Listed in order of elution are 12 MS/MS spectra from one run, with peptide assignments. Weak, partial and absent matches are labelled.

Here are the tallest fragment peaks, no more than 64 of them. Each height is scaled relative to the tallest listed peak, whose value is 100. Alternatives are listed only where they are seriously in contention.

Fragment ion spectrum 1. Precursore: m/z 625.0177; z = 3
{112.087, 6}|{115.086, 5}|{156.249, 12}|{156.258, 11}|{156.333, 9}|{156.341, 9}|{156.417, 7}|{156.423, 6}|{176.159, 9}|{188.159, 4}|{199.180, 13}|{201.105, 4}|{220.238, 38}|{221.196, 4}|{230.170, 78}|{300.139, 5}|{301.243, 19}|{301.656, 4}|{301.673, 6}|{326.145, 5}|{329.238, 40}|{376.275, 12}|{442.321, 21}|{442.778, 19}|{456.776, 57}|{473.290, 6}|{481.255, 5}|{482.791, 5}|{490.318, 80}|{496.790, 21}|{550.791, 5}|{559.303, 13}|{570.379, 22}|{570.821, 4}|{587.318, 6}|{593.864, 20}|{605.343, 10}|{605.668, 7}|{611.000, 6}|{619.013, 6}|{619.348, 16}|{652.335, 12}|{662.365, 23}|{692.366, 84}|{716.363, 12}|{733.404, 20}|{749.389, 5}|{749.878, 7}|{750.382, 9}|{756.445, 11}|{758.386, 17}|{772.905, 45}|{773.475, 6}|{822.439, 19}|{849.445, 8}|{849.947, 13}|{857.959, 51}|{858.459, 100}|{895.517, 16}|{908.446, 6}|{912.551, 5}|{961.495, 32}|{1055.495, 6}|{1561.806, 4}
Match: (tmt)-VLQGERPMAGDNK(tmt) (confidence 99%)
Modifications: a TMT 6/10/11-plex tag on the N-terminus and a TMT 6/10/11-plex tag on K13 | Formula: C74[13C]8H139N21[15N]2O24S | Bond coverage: 10 of 12 | Specificity: one end was not made by the enzyme | Residues the ladder does not order: G4-E5, P7-M8
Peak identities: imm. R-NH3 = 112.09; whole tag = 230.17; internal PMA = 300.14; a(1) = 301.24; b(1) = 329.24; y(1) = 376.28; b(2) = 442.32; b(6)++ = 456.78; y(2)-NH3 = 473.29; y(7)++ = 481.26; y(2) = 490.32; b(7)-NH3++ = 496.79; y(8)-NH3++ = 550.79; y(8)++ = 559.30; b(3) = 570.38; b(8)++ = 570.82; y(3) = 605.34; prec-H2O+++ = 619.01; y(10)++ = 652.34; y(4) = 662.37; b(11)++ = 692.37; y(11)++ = 716.36; y(5) = 733.40; b(12)++ = 749.39; b(5) = 756.45; y(12)++ = 772.91; b(6)-NH3 = 895.52; b(6) = 912.55; y(7) = 961.50

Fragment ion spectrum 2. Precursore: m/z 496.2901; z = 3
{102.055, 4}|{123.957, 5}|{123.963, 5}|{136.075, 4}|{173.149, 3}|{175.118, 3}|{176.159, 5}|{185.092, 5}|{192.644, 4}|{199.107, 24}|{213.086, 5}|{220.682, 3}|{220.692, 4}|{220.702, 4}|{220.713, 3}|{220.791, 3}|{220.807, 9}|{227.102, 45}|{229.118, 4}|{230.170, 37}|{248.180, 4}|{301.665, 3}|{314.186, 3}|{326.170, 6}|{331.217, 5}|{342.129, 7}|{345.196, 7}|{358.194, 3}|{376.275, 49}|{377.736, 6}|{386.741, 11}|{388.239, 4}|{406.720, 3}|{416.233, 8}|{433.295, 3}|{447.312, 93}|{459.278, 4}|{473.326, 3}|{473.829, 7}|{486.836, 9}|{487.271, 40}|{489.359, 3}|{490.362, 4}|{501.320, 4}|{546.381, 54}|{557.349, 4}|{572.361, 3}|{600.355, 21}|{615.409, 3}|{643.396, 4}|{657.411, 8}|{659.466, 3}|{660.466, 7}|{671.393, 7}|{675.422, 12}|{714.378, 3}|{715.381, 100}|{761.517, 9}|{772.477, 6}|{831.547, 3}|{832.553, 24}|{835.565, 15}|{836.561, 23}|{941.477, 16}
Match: (tmt)-DAAIDPEVAK(tmt) (confidence 99%)
Modifications: a TMT 6/10/11-plex tag on the N-terminus and a TMT 6/10/11-plex tag on K10 | Formula: C60[13C]8H113N13[15N]2O21 | Bond coverage: 9 of 9 | Specificity: one end was not made by the enzyme | Residues the ladder does not order: none
Peak identities: imm. E = 102.06; internal DP-CO = 185.09; internal PE-CO = 199.11; internal DP = 213.09; internal PE = 227.10; internal ID = 229.12; whole tag = 230.17; internal IDP = 326.17; internal DPE = 342.13; b(1) = 345.20; y(1) = 376.28; y(5)-H2O++ = 377.74; y(5)++ = 386.74; a(2) = 388.24; b(2) = 416.23; y(2) = 447.31; a(3) = 459.28; b(3) = 487.27; y(3) = 546.38; a(4) = 572.36; b(4) = 600.36; y(4)-H2O = 657.41; y(4) = 675.42; b(5) = 715.38; y(5) = 772.48; b(7) = 941.48

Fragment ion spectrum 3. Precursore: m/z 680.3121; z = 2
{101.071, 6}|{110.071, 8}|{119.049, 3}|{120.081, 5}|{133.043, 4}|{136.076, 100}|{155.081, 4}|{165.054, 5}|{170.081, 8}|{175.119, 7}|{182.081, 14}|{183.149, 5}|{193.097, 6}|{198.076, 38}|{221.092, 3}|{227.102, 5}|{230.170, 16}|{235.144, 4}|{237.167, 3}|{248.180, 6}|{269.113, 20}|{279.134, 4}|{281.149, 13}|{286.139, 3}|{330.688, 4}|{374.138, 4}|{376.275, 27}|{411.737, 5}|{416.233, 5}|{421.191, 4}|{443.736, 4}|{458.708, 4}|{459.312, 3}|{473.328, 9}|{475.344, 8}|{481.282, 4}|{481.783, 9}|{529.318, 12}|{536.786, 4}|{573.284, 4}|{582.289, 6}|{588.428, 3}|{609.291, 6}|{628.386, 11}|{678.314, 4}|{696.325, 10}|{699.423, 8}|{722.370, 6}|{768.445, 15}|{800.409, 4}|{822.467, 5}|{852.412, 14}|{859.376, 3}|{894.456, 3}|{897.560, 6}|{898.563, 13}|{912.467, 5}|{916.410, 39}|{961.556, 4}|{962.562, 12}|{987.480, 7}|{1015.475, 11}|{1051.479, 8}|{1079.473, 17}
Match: (tmt)-M(ox)TMSYGYVY (confidence 70%); else (tmt)-MTM(ox)SYGYVY (confidence 25%)
The fragments leave the site open.
Peak identities, assuming the first: imm. Y = 136.08; y(1) = 182.08; whole tag = 230.17; y(2) = 281.15; b(3) = 609.29; b(4)-H2O = 678.31; b(4) = 696.33; b(6)-CH4SO = 852.41; b(6) = 916.41; b(7)-CH4SO = 1015.48; a(7) = 1051.48; b(7) = 1079.47

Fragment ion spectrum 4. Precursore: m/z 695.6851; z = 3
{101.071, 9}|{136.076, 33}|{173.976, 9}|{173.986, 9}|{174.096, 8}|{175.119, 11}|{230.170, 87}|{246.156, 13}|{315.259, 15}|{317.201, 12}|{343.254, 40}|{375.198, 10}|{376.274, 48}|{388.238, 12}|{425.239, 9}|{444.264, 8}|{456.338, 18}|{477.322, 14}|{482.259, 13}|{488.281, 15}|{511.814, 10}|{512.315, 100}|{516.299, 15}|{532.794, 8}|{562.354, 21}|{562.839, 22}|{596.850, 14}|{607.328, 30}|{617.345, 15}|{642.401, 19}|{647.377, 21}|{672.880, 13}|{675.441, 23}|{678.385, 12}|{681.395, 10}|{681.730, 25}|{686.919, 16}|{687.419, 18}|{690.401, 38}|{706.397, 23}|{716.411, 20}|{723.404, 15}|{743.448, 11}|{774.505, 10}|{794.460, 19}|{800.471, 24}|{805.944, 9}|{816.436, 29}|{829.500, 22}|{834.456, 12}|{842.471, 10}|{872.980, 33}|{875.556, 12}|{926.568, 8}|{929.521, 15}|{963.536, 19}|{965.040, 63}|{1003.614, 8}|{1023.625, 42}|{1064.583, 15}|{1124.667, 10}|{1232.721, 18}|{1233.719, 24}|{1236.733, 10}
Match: (tmt)-VDYVQSEEGM(ox)TLLEAR (confidence 90%)
Modifications: a TMT 6/10/11-plex tag on the N-terminus and oxidation on M10 | Formula: C86[13C]4H146N21[15N]O32S | Bond coverage: 8 of 15 | Specificity: one end was not made by the enzyme | Residues the ladder does not order: V1-D2, S6-L12
Peak identities: imm. Q = 101.07; imm. Y = 136.08; y(1) = 175.12; whole tag = 230.17; y(2) = 246.16; y(3) = 375.20; b(2) = 444.26; y(4) = 488.28; b(3) = 607.33; b(4) = 706.40; b(5)-H2O = 816.44; b(5) = 834.46; y(8)-CH4SO = 842.47

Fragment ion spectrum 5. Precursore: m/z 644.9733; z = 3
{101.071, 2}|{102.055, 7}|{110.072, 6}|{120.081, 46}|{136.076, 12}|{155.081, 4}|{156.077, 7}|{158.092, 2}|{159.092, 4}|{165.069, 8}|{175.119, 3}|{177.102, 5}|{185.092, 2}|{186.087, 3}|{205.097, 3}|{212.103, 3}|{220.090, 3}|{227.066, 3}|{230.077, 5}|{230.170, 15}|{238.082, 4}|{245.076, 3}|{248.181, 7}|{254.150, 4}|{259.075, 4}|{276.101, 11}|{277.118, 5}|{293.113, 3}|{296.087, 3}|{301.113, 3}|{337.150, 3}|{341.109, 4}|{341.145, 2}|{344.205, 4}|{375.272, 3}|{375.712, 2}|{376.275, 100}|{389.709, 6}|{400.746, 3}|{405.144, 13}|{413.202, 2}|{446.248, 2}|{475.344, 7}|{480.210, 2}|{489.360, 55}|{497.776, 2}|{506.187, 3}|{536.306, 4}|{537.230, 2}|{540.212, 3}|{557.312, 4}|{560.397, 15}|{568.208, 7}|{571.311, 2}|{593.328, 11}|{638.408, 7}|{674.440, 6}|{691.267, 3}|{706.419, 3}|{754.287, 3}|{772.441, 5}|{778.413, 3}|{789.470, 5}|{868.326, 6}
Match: M(ox)QEYWGGFEDNAIK(tmt) (confidence 99%)
Modifications: oxidation on M1 and a TMT 6/10/11-plex tag on K14 | Formula: C84[13C]4H126N19[15N]O27S | Bond coverage: 10 of 13 | Residues the ladder does not order: M1-Q2, F8-E9
Peak identities: imm. Q = 101.07; imm. E = 102.06; imm. F = 120.08; imm. Y = 136.08; internal NA-CO = 158.09; imm. W = 159.09; internal GF-CO = 177.10; internal NA = 186.09; internal GF = 205.10; b(2)-CH4SO = 212.10; internal ED-H2O = 227.07; internal DN = 230.08; whole tag = 230.17; internal ED = 245.08; b(2)-NH3 = 259.08; b(2) = 276.10; internal FE = 277.12; internal EY = 293.11; internal DNA = 301.11; b(3)-CH4SO = 341.15; y(1) = 376.28; b(3) = 405.14; y(2) = 489.36; internal FEDN = 506.19; a(4) = 540.21; y(3) = 560.40; b(4) = 568.21; y(4) = 674.44; b(5) = 754.29; y(5)-NH3 = 772.44; y(5) = 789.47; b(7) = 868.33

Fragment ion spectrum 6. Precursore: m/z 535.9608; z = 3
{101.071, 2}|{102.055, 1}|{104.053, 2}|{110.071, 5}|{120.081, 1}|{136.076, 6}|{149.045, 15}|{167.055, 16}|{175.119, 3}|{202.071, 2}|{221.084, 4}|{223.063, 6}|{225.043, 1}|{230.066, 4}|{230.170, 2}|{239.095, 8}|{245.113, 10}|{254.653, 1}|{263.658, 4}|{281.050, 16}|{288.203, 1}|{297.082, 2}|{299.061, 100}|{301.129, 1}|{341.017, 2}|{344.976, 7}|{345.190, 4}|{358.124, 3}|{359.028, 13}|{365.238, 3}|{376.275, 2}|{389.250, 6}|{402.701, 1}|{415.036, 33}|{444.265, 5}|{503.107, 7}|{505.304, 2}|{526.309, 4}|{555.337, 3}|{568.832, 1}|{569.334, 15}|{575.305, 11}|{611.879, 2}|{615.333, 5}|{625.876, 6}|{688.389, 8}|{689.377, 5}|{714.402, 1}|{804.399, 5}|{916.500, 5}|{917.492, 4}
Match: (tmt)-DVMLLDYHTLR with an M+1 precursor (confidence 99%)
Modifications: a TMT 6/10/11-plex tag on the N-terminus | Formula: C69[13C]4H118N17[15N]O20S | Bond coverage: 9 of 10 | Residues the ladder does not order: D1-V2
Peak identities: imm. M = 104.05; imm. H = 110.07; imm. Y = 136.08; y(1) = 175.12; whole tag = 230.17; y(4)-H2O++ = 254.65; y(4)++ = 263.66; y(2) = 288.20; y(3) = 389.25; y(6)++ = 402.70; b(2) = 444.27; y(4) = 526.31; b(3) = 575.31; b(4) = 688.39; y(5) = 689.38; y(6) = 804.40; b(6) = 916.50

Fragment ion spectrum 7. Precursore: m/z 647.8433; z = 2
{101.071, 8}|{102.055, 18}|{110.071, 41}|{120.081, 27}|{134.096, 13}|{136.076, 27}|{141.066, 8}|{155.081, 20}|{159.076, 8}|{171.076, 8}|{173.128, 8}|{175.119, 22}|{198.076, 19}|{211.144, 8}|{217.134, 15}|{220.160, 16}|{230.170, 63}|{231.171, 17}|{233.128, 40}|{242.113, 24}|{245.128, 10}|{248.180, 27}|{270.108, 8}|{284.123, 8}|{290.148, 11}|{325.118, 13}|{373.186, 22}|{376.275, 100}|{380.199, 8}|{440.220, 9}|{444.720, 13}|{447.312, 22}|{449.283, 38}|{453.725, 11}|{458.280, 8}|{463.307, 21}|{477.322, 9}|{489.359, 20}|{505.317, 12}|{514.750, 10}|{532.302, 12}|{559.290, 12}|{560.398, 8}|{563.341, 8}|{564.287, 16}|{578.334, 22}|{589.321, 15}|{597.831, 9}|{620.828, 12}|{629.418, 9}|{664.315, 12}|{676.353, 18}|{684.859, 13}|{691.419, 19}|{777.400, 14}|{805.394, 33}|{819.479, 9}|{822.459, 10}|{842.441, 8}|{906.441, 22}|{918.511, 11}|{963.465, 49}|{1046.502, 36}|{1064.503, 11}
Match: (tmt)-VEMSETGTVL (confidence 99%)
Modifications: a TMT 6/10/11-plex tag on the N-terminus | Formula: C52[13C]4H96N11[15N]O20S | Bond coverage: 7 of 9 | Specificity: one end was not made by the enzyme | Residues the ladder does not order: V1-E2, V9-L10
Peak identities: imm. E = 102.06; whole tag = 230.17; y(2) = 231.17; b(2) = 458.28; b(3) = 589.32; b(4) = 676.35; a(5) = 777.40; b(5) = 805.39; b(6) = 906.44; b(7) = 963.47; b(8)-H2O = 1046.50; b(8) = 1064.50

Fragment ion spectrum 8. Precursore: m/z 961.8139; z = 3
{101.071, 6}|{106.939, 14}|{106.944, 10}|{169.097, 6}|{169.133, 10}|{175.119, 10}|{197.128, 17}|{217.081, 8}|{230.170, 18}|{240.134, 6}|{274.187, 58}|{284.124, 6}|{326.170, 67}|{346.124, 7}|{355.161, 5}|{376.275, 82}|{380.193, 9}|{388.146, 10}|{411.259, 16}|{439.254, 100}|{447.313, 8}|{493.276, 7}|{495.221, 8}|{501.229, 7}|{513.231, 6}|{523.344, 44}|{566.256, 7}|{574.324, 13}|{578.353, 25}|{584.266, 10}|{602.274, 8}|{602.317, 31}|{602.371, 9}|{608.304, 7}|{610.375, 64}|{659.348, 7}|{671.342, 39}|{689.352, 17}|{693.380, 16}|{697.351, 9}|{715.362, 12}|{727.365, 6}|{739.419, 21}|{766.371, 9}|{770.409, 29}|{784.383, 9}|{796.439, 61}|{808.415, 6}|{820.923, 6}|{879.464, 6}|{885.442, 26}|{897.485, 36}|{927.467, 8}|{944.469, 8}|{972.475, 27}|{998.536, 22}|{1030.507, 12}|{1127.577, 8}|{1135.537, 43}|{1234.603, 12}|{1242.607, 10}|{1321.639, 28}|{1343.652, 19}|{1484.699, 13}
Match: ISQGDTLSIDPAAGTITDETTGESFK(tmt) (confidence 99%)
Modifications: a TMT 6/10/11-plex tag on K26 | Formula: C120[13C]4H200N29[15N]O48 | Bond coverage: 13 of 25 | Residues the ladder does not order: I1-D5, S8-D10, P11-I16, D18-E19
Peak identities: imm. Q = 101.07; whole tag = 230.17; internal PAA = 240.13; internal DPA = 284.12; internal IDP = 326.17; internal TDE = 346.12; internal DPAA = 355.16; y(1) = 376.28; internal SQGD = 388.15; b(5) = 501.23; y(2) = 523.34; b(6)-H2O = 584.27; b(6) = 602.27; y(3) = 610.38; b(7)-H2O = 697.35; b(7) = 715.36; y(4) = 739.42; b(8)-H2O = 784.38; y(5) = 796.44; y(6) = 897.49; y(16)++ = 927.47; y(7) = 998.54; b(10) = 1030.51; y(9) = 1242.61; y(10) = 1343.65

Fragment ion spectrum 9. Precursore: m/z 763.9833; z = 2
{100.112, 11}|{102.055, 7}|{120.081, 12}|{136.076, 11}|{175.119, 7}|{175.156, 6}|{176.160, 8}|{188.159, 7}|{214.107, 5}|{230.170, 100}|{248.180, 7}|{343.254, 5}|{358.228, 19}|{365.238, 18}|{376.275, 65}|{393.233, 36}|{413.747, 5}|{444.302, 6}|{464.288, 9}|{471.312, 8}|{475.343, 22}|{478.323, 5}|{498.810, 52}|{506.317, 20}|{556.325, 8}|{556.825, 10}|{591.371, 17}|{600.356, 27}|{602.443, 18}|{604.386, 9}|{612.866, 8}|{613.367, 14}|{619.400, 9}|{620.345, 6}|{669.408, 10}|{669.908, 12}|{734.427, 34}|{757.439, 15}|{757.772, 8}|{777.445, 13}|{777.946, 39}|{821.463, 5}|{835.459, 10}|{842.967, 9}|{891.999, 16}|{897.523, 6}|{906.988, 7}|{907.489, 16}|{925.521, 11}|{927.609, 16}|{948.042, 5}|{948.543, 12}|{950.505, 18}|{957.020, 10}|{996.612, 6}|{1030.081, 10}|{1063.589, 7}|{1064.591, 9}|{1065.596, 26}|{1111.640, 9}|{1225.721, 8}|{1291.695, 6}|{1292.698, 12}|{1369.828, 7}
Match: (tmt)-QLEPLDLIK(tmt) (confidence 95%)
Modifications: a TMT 6/10/11-plex tag on the N-terminus and a TMT 6/10/11-plex tag on K9 | Formula: C65[13C]8H125N13[15N]2O19 | Bond coverage: 5 of 8 | Specificity: one end was not made by the enzyme | Residues the ladder does not order: P4-D6
Peak identities: imm. E = 102.06; whole tag = 230.17; b(1) = 358.23; y(1) = 376.28; b(2) = 471.31; b(3) = 600.36; y(3) = 602.44; a(6) = 897.52; b(6) = 925.52; y(6) = 927.61

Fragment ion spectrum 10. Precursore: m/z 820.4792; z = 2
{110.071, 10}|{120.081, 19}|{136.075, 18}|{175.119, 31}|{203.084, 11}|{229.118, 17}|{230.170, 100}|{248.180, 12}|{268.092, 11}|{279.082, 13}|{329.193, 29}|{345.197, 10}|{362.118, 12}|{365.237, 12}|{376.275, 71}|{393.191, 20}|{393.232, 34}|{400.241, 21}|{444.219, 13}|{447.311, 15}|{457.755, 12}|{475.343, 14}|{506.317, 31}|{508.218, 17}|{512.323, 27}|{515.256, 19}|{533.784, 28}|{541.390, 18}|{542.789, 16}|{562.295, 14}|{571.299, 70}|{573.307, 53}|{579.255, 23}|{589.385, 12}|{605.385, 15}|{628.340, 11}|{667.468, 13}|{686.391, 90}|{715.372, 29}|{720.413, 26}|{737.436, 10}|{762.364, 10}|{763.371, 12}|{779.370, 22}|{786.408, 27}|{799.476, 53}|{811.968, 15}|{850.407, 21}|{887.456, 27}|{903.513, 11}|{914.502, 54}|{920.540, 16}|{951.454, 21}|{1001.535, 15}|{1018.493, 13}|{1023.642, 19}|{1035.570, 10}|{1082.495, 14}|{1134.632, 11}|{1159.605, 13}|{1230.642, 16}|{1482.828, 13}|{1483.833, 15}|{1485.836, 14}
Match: (tmt)-YLVDW(diox)LNVK(tmt) (confidence 90%)
Modifications: a TMT 6/10/11-plex tag on the N-terminus, dioxidation on W5 and a TMT 6/10/11-plex tag on K9 | Formula: C72[13C]8H124N14[15N]2O20 | Bond coverage: 7 of 8 | Residues the ladder does not order: W5-L6
Peak identities: imm. Y = 136.08; whole tag = 230.17; a(1) = 365.24; y(1) = 376.28; b(1) = 393.23; y(2) = 475.34; b(2) = 506.32; y(3) = 589.39; b(3) = 605.39; b(4) = 720.41; prec-NH3++ = 811.97; y(5)-NH3 = 903.51; y(5) = 920.54; y(6) = 1035.57; y(7) = 1134.63

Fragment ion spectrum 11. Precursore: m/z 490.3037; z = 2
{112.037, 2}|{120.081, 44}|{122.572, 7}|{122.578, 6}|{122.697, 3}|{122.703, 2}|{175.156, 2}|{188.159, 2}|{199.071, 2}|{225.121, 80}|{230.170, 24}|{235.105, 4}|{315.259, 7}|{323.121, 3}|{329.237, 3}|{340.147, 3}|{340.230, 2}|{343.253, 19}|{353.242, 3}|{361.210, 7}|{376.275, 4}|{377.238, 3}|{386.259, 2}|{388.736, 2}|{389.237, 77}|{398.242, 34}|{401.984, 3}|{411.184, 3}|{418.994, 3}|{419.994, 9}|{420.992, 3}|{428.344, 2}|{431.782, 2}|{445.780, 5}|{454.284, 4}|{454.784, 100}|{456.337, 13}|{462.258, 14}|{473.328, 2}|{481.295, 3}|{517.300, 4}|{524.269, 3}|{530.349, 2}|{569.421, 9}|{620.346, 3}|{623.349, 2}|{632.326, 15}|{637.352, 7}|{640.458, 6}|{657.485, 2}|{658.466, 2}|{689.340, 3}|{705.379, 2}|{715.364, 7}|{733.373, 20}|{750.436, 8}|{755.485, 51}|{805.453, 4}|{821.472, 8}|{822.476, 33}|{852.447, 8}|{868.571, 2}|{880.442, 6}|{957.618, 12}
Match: not identified

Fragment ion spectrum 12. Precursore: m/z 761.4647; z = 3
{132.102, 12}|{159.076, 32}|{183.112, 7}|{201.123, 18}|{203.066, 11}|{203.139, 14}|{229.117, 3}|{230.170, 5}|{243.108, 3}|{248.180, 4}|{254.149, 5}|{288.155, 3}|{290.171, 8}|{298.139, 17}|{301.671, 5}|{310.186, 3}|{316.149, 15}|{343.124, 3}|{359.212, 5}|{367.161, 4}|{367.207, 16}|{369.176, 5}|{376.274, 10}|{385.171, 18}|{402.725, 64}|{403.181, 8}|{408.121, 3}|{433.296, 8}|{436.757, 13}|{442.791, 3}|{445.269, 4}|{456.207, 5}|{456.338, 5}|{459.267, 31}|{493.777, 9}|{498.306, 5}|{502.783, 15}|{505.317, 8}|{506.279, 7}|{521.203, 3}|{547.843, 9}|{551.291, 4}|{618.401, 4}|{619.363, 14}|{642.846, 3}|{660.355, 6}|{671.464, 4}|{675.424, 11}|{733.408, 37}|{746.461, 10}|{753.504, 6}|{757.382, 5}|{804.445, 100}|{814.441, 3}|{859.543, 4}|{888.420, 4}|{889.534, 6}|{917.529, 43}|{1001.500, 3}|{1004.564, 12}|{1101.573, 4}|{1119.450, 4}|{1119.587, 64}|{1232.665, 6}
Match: (tmt)-LLPTVNQVSELLAGLEK(tmt) (confidence 90%)
Modifications: a TMT 6/10/11-plex tag on the N-terminus and a TMT 6/10/11-plex tag on K17 | Formula: C98[13C]8H182N22[15N]2O30 | Bond coverage: 8 of 16 | Specificity: one end was not made by the enzyme | Residues the ladder does not order: L1-L2, P3-V5, N6-L11
Peak identities: whole tag = 230.17; y(1) = 376.27; b(2) = 456.34; y(2) = 505.32; y(3) = 618.40; y(4) = 675.42; y(5) = 746.46; b(5) = 753.50; y(6) = 859.54

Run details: The sample was prepared from Oceanidesulfovibrio marinus. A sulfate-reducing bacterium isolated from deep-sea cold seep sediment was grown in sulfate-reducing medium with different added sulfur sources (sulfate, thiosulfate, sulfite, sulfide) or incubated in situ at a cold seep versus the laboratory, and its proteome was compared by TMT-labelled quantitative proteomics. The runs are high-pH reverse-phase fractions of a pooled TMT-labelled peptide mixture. The sample: run type: fraction series; strain: CS1; material: cells. Digested with trypsin. Acquisition details: instrument Q Exactive Plus, fragmentation HCD.